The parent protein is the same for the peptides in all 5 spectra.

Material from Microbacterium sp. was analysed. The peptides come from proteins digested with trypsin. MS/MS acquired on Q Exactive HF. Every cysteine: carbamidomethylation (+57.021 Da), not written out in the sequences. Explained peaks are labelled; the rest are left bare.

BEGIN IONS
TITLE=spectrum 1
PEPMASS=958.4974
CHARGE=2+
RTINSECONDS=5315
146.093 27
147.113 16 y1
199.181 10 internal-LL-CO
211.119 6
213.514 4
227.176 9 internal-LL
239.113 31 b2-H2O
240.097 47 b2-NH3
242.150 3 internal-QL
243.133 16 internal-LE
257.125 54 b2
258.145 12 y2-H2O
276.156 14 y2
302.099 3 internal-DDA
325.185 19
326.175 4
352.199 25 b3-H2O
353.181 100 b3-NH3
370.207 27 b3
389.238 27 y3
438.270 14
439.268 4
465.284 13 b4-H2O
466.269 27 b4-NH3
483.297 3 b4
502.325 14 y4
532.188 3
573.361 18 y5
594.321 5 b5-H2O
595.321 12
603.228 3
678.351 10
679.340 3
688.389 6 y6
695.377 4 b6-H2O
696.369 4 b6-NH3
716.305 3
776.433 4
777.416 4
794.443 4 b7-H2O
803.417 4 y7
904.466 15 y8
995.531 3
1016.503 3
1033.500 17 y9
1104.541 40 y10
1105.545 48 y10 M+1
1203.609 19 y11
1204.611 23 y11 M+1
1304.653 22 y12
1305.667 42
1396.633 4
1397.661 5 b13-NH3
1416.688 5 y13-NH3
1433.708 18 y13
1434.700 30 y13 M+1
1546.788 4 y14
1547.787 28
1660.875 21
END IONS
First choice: QQLLETVAETDDALLEK
Posterior probability: 99%

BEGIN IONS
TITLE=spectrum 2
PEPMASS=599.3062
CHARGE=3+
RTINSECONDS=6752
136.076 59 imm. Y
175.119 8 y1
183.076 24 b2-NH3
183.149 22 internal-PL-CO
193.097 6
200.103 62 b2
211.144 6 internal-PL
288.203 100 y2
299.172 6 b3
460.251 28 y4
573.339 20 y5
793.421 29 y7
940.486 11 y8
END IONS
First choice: AQVPLSEMFGYIGDLR
Posterior probability: 99%

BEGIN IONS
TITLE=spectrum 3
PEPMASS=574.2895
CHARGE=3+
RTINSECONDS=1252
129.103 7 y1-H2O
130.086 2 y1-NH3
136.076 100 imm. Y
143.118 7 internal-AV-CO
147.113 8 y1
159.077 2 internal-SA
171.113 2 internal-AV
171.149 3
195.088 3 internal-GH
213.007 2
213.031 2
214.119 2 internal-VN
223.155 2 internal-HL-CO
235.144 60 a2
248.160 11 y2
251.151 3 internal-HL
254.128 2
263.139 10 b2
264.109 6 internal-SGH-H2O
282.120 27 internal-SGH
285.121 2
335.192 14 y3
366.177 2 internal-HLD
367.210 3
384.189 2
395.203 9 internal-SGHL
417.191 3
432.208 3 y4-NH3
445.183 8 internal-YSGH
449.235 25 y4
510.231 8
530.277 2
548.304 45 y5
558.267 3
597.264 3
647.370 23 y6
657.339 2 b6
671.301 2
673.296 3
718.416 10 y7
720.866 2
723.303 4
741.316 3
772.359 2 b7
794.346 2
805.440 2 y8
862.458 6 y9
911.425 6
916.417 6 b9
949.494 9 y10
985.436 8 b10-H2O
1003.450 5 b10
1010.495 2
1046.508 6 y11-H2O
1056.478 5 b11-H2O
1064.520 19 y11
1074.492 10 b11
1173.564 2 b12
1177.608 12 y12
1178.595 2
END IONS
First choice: VYSGHLDSGSAVVNSTK
Posterior probability: 99%

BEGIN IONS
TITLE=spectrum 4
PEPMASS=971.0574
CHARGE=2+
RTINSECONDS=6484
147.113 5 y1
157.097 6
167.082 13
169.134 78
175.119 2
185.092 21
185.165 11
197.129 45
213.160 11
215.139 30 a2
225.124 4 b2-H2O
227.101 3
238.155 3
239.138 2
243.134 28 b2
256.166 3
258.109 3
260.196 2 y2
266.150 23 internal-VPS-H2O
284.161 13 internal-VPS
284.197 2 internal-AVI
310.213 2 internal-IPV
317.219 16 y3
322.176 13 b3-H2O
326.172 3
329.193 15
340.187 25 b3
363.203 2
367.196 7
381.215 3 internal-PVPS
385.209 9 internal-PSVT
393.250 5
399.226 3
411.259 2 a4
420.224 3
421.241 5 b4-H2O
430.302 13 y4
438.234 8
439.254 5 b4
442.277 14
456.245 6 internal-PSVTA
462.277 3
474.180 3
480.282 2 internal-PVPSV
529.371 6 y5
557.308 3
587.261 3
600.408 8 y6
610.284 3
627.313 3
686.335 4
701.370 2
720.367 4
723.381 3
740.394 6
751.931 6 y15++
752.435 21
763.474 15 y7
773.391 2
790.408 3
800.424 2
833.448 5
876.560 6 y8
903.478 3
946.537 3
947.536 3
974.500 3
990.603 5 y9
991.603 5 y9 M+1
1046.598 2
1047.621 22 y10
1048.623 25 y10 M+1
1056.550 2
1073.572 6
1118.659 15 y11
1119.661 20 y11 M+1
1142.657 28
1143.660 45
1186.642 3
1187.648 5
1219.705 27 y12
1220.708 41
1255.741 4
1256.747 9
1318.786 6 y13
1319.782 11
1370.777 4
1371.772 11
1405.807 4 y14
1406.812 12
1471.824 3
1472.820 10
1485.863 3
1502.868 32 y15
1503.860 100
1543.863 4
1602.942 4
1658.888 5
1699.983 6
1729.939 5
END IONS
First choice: EIPVPSVTAGNIYAVIGLK
Posterior probability: 99%

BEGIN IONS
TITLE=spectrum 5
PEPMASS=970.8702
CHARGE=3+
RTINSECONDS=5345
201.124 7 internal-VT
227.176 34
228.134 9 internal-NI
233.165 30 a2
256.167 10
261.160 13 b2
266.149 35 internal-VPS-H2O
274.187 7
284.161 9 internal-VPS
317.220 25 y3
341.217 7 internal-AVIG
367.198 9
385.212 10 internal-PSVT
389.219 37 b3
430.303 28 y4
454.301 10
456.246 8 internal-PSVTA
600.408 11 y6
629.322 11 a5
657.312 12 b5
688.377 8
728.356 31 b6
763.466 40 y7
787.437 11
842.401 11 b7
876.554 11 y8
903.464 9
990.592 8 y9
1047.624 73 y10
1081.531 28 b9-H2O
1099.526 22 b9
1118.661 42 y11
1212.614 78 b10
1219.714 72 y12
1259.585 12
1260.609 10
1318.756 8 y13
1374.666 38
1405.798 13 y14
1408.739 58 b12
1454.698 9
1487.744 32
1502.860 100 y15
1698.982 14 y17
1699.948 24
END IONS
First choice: IFQMHANKEIPVPSVTAGNIYAVIGLK
Posterior probability: 99%

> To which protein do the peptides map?
Elongation factor G (fusA, A0A4Y4B0X9, Microbacterium maritypicum).

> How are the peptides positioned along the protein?
QQLLETVAETDDALLEK (220-236), VYSGHLDSGSAVVNSTK (338-354), IFQMHANKEIPVPSVTAGNIYAVIGLK (363-389), EIPVPSVTAGNIYAVIGLK (371-389), AQVPLSEMFGYIGDLR (655-670).

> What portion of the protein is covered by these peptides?
The protein has 704 residues and they cover 77 of them (11%).